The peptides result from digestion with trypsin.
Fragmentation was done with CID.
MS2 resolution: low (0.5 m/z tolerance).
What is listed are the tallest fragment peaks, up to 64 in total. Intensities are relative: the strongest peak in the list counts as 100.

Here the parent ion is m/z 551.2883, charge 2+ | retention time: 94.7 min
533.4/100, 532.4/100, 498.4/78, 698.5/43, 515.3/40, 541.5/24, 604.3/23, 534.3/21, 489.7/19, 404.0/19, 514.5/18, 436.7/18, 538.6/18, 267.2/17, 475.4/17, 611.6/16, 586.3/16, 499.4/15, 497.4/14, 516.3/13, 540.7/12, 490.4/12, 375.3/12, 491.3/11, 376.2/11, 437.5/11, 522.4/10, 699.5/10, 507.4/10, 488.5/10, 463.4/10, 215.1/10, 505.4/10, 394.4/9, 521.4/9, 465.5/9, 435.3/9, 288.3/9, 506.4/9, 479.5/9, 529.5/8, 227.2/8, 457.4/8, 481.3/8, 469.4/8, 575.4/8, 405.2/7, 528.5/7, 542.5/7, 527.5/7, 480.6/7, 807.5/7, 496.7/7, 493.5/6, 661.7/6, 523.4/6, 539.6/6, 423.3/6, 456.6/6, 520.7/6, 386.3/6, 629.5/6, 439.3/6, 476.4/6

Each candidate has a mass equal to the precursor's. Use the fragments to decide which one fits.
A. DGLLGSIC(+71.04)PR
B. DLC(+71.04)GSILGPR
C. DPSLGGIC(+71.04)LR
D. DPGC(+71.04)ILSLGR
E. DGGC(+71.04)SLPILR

E, peptide DGGC(+71.04)SLPILR. b and y ion matches: 3 for A, 3 for B, 4 for C, 1 for D and 10 for E.

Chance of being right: 90%
Fragment assignments: 288.3 -> y(2), 386.3 -> b(4)-H2O, 465.5 -> y(8)++, 481.3 -> y(4)-NH3, 498.4 -> y(4), 499.4 -> y(4) isotope, 586.3 -> b(6)-H2O, 604.3 -> b(6), 611.6 -> y(5), 698.5 -> y(6), 699.5 -> y(6) isotope